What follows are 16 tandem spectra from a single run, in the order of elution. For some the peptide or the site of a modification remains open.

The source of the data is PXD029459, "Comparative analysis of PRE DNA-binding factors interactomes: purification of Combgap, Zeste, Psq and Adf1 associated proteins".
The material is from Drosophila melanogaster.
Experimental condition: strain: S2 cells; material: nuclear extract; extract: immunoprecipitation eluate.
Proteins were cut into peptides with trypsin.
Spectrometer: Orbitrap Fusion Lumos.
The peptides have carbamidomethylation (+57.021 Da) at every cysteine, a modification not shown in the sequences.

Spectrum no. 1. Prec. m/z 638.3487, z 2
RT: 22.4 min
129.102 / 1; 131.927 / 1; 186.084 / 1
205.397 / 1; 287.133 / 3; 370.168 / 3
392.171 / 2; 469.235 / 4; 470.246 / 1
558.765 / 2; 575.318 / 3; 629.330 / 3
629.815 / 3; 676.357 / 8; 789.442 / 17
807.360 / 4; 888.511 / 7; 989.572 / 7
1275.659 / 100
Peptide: TGQTVLTAGSAAAK (90%)
Peak labels:
mz,ion
789.44,y9
676.36,y8
888.51,y10
469.24,b5-H2O
575.32,y7
287.13,b3
370.17,b4-H2O
129.10,y1-H2O

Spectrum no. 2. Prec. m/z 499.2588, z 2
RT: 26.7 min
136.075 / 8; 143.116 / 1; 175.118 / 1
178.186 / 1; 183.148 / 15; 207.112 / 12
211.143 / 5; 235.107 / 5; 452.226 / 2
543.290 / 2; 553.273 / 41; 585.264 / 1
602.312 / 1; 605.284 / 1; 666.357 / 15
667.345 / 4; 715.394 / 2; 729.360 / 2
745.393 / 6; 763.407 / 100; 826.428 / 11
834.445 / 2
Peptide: YAPITNYR (99%)
Peak labels:
mz,ion
763.41,y6
553.27,y4
666.36,y5
183.15,internal PI-CO
207.11,a2
136.08,Imm-Y
745.39,y6-H2O
235.11,b2
211.14,internal PI
834.45,y7
452.23,y3
175.12,y1

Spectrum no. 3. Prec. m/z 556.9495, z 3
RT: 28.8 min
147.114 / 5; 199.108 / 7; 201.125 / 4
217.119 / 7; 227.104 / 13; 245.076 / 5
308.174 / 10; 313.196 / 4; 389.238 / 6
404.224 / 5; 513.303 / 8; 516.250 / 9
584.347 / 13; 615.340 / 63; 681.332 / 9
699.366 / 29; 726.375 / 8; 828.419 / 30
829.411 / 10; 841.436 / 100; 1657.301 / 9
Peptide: KLDVGADEPEPELEK (99%)
Peak labels:
mz,ion
841.44,y7
615.34,y5
828.42,b8
699.37,b7
227.10,internal EP
584.35,b6
308.17,y5²⁺
513.30,b5
726.38,y6-H2O
199.11,internal EP-CO
389.24,y3
245.08,internal DE
147.11,y1

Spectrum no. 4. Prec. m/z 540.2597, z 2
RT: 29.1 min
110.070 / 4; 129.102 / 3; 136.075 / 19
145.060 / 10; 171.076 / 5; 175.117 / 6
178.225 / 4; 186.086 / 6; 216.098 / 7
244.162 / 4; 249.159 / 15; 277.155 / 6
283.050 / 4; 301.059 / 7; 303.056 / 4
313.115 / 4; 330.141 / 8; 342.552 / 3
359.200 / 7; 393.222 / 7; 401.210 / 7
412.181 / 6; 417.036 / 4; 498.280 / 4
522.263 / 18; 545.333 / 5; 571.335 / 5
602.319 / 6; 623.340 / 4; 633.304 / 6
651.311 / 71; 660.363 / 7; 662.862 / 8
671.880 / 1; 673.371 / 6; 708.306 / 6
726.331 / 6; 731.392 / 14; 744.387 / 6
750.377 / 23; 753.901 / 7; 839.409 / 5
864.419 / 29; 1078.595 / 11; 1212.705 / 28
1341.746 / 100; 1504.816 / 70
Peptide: SGANVEEAFR (99%)
Peak labels:
mz,ion
651.31,y5
864.42,y7
750.38,y6
522.26,y4
145.06,b2
330.14,b4
393.22,y3
216.10,b3
412.18,b5-NH3
633.30,y5-H2O
175.12,y1
313.12,b4-NH3

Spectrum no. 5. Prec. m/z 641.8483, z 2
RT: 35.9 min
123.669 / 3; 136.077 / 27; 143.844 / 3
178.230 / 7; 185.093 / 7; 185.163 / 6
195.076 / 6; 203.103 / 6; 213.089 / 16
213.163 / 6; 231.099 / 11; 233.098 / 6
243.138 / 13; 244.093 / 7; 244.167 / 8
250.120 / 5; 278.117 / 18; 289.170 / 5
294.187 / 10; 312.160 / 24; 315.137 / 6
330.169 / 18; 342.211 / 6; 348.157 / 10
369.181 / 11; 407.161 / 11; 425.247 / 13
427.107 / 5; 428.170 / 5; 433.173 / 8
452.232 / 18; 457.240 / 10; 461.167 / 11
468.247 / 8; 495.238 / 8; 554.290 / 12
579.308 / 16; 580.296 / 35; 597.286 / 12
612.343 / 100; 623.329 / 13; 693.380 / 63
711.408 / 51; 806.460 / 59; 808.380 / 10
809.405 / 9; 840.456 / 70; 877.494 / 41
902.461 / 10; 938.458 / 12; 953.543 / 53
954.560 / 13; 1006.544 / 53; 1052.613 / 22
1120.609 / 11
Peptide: ETVLEVPAAEPK (99%)
Peak labels:
mz,ion
612.34,y6
840.46,y8
953.54,y9
711.41,y7
312.16,b3-H2O
1052.61,y10
330.17,b3
213.09,b2-H2O
425.25,b4-H2O
243.14,internal LE
554.29,b5-H2O
231.10,b2
369.18,internal PAAE
244.17,y2
203.10,a2
213.16,internal VL
Likely also present: YNEALLQYNR, 2+, precursor 642.32. Ions: b2 278.12, b3 407.16, y3 452.23, y5 693.38, y6 806.46, y7 877.49, y8 1006.54

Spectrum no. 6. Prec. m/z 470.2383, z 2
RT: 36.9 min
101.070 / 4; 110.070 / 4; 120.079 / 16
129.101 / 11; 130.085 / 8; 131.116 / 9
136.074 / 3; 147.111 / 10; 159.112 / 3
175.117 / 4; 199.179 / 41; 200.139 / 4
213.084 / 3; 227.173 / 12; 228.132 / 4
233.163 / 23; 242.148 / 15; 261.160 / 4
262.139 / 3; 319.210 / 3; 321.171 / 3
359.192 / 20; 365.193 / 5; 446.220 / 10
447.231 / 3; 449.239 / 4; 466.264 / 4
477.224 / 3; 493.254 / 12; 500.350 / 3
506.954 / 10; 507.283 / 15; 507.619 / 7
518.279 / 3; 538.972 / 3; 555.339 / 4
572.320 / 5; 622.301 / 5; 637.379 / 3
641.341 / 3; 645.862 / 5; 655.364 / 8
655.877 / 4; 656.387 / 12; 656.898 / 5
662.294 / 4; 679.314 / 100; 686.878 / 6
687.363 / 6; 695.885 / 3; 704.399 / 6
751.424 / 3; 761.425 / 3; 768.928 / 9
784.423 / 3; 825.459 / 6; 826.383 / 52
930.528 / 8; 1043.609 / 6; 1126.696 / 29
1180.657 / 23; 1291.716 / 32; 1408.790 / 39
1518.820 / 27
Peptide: IFGEGNFR (98%)
Peak labels:
mz,ion
679.31,y6
826.38,y7
233.16,a2
120.08,Imm-F
493.25,y4
622.30,y5
261.16,b2
175.12,y1
662.29,y6-NH3
447.23,b4

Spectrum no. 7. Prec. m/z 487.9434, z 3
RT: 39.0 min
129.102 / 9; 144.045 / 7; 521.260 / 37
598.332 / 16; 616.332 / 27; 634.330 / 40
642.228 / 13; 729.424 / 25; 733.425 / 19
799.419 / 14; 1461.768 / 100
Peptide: DKTISAIVLTGSEK (90%)
Peak labels:
mz,ion
634.33,y6
521.26,y5
616.33,b6
729.42,b7
129.10,y1-H2O

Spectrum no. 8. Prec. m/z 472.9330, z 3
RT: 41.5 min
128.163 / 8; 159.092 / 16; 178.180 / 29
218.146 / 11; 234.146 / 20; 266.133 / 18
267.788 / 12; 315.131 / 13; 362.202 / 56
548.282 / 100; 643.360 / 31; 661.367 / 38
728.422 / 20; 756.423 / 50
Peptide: KITQDGLLWGASK (90%)
Peak labels:
mz,ion
548.28,y5
362.20,y4
756.42,b7
661.37,y6
643.36,y6-H2O
234.15,y2
266.13,y5-NH3²⁺
159.09,Imm-W

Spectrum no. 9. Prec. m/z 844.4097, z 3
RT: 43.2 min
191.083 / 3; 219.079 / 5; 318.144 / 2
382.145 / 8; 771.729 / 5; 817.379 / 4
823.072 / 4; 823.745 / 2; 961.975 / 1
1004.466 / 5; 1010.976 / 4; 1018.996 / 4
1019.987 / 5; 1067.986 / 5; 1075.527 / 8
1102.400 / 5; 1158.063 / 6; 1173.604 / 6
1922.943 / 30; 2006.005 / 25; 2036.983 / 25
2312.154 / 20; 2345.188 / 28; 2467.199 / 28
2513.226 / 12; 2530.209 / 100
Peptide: M(ox)AYINPEKAEEEKEQGNLFFK (60%)
Peak labels:
mz,ion
1922.94,y16
2036.98,y17
382.15,b3
1075.53,y18²⁺
219.08,b2
1019.00,y17²⁺
823.07,precursor-CH4SO³⁺
191.08,a2
318.14,b3-CH4SO
961.98,y16²⁺

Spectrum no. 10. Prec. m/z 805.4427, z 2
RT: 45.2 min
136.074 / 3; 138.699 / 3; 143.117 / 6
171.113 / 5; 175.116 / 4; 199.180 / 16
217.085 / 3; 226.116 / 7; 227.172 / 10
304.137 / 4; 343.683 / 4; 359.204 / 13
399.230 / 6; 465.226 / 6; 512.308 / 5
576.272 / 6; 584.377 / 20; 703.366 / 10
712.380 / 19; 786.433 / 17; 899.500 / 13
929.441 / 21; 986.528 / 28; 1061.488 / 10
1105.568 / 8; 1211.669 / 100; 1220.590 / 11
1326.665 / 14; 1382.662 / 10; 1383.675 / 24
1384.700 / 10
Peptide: AVIDPQSISDPQVIK (90%)
Peak labels:
mz,ion
1211.67,y11
584.38,y5
786.43,y7
1326.67,y12
1105.57,b11-H2O
143.12,a2
399.23,b4
171.11,b2

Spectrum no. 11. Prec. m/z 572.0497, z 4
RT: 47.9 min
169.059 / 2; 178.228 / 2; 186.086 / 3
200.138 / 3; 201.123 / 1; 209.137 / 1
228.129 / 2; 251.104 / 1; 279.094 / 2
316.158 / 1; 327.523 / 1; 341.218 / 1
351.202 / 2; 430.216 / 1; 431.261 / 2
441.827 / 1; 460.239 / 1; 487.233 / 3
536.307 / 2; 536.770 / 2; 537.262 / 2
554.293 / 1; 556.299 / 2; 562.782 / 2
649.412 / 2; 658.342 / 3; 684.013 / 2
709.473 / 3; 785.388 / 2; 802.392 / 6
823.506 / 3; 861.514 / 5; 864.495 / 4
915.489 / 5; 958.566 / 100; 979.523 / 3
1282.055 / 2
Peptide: HVWAHLDNVWGM(ox)GGPLRPVK (90%)
Peak labels:
mz,ion
709.47,y6
823.51,y8
487.23,b8²⁺
536.77,b9²⁺
316.16,b5²⁺
430.22,b7²⁺
209.14,a2

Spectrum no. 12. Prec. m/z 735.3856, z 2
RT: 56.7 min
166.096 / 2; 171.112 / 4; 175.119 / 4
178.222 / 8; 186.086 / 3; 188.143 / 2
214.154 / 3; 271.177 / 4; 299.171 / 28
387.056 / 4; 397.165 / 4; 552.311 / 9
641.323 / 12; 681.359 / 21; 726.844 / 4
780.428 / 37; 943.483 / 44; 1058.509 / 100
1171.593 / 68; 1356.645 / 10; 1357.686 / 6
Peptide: LGQLDYVEYTLR (99%)
Peak labels:
mz,ion
1058.51,y8
1171.59,y9
943.48,y7
780.43,y6
299.17,b3
681.36,y5
641.32,y10-H2O²⁺
552.31,y4
271.18,a3
171.11,b2
175.12,y1
186.09,internal GQ

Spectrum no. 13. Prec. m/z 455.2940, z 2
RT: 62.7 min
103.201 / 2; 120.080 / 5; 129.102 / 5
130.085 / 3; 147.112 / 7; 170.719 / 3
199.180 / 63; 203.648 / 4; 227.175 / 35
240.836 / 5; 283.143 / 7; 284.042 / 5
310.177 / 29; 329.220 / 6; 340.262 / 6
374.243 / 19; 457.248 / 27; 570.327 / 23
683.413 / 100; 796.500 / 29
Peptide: IILLFYK (99%)
Peak labels:
mz,ion
683.41,y5
199.18,a2
227.18,b2
796.50,y6
310.18,y2
457.25,y3
570.33,y4
374.24,internal LLF
147.11,y1
340.26,b3
129.10,y1-H2O
120.08,Imm-F
130.09,y1-NH3

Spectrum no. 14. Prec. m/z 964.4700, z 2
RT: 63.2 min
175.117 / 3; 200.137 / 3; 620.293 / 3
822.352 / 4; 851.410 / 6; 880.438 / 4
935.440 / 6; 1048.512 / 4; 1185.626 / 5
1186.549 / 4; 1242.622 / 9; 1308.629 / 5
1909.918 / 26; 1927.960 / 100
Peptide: NIEDTLGHLLSDTQTDR (90%)
Peak labels:
mz,ion
935.44,y8
1308.63,b12
1048.51,y9
822.35,y7
175.12,y1
200.14,a2
620.29,y5

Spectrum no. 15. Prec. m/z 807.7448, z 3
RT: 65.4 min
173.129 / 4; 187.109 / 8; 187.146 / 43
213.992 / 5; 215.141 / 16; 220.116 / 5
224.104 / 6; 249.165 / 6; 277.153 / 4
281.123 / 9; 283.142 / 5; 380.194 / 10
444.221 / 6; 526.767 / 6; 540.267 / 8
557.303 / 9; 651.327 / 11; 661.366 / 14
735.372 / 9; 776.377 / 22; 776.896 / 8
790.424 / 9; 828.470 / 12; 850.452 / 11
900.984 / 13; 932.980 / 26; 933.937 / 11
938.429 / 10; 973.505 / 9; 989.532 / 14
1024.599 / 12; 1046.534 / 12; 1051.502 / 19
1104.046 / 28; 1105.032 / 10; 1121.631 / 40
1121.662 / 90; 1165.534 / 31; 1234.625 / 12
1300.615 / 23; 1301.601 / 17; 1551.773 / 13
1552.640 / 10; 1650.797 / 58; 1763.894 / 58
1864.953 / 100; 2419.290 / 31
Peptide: TLDNLTIVTTDLEQEVEGM(ox)RK (90%)
Peak labels:
mz,ion
1864.95,y16
1650.80,y14
1763.89,y15
187.15,a2
1104.05,y19²⁺
932.98,y16²⁺
776.38,y13²⁺
215.14,b2
989.53,y17²⁺
1551.77,y13
1046.53,y18²⁺
1234.63,y10
557.30,b5
735.37,y6
540.27,b5-NH3

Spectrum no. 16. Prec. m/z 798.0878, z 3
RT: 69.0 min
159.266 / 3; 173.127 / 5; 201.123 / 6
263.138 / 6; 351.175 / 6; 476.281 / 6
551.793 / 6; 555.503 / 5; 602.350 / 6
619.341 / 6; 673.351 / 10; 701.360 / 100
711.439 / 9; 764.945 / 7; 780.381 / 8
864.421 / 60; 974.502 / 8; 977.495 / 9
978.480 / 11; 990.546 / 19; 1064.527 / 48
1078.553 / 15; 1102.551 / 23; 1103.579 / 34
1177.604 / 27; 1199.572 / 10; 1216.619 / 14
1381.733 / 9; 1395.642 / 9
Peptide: LSGFVNQVEQLLSLYPTQEAR (90%)
Peak labels:
mz,ion
701.36,y6
864.42,y7
1064.53,y9
1177.60,y10
1102.55,b10
977.50,y8
974.50,b9
201.12,b2
173.13,a2